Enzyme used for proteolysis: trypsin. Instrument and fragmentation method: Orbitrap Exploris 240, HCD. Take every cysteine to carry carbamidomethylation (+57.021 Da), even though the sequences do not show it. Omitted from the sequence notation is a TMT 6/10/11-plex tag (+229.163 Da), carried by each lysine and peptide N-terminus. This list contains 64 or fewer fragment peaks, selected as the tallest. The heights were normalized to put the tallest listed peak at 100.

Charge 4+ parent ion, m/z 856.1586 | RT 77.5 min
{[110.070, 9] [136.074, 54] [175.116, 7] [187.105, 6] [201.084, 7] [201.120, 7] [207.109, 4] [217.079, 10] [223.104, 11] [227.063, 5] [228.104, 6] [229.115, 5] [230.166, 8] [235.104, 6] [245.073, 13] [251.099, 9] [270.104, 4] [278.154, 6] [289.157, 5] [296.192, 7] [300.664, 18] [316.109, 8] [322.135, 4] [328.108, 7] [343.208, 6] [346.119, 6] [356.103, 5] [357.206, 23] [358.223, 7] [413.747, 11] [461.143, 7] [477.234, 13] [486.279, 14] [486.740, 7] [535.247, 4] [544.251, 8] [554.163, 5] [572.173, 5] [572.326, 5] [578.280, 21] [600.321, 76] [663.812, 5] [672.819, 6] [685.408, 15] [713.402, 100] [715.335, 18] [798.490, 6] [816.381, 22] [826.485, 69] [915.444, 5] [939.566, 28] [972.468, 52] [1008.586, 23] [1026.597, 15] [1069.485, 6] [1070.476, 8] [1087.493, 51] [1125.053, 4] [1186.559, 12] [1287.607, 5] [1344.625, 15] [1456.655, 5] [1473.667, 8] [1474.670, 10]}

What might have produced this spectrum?
QQNLILSYAEDETDVEGTVN(deam)GVTHTSTGGR - very strong

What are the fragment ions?
y1 = 175.116, y3 = 289.157, y5 = 477.234, y6 = 578.280, y7 = 715.335, y8 = 816.381, y9 = 915.444, y10 = 972.468, y10 2+ = 486.740, y11 = 1087.493, y11 2+ = 544.251, y12 = 1186.559, y13 = 1287.607, y14 = 1344.625, y14 2+ = 672.819, y15 = 1473.667, b1 = 358.223, b2 = 486.279, b3 = 600.321, b4 = 713.402, b5 = 826.485, b6 = 939.566, b7 = 1026.597, y11-H2O = 1069.485, y11-NH3 = 1070.476, y11-H2O 2+ = 535.247, y14-H2O 2+ = 663.812, b7-H2O = 1008.586, a3 = 572.326, a4 = 685.408, a5 = 798.490, internal AE = 201.084, internal LS = 201.120, internal YA-CO = 207.109, internal TD = 217.079, internal SY-CO = 223.104, internal ED-H2O = 227.063, internal VE = 229.115, internal YA = 235.104, internal ED = 245.073, internal SY = 251.099, internal AED = 316.109, internal SYA = 322.135, internal DET-H2O = 328.108, internal DET = 346.119, internal DETD = 461.143, immonium H = 110.070, immonium Y = 136.074, tag ion = 230.166, y15 M+1 = 1474.670

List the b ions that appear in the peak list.
b1, b2, b3, b4, b5, b6 and b7.

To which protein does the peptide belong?
DnaJ homolog subfamily A member 3, mitochondrial (Dnaja3, Q99M87), residues 420 to 449.

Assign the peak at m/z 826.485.
mz=826.485; ion=b5; description=the first 5 residues (QQNLI), charge 1+

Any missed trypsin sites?
No missed cleavages.